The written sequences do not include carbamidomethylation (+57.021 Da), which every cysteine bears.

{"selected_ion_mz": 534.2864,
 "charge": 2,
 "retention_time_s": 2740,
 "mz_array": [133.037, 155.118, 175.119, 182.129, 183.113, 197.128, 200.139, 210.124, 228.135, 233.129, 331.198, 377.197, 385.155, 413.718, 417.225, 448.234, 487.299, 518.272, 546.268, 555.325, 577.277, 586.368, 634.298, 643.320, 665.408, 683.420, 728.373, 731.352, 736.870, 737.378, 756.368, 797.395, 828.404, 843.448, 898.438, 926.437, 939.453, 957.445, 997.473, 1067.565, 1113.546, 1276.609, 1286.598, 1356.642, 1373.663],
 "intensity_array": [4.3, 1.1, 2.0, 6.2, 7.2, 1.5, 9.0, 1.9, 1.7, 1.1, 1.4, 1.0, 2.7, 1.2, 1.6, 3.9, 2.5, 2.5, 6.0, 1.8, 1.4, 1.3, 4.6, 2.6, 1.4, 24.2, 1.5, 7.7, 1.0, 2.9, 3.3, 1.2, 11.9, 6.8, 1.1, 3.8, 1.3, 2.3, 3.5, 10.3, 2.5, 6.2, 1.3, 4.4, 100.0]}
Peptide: (pyro)-QICPVRPSK [secure, 99%]
Modifications: cyclisation to pyroglutamate on the N-terminus
Molecular formula: C46H78N14O13S
Calculated monoisotopic mass: 1066.5594 Da
Precursor error: -1.0 ppm
Share of listed intensity explained: 21%
Bonds covered: 5 of 8
Protein: Uncharacterized protein (g.13461, A0A1B6FSX0)
Neutral mass: 1066.558 Da
Matched peaks: {"y6": 683.420, "prec": 1067.565, "y7": 843.448, "b6": 737.378, "b3": 385.155, "y4": 487.299, "a2": 197.128, "y3": 331.198, "y6-H2O": 665.408, "y5": 586.368, "y7-NH3 2+": 413.718}

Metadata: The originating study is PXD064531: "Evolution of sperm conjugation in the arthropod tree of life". Recorded for this sample: organism: Cuerna striata; material: spermatostyles (pooled from several males); extract: SDS-PAGE gel slice, in-gel tryptic digest; fraction: gel slice 3. Digestion of the proteins employed trypsin. Instrument = Orbitrap Fusion Lumos.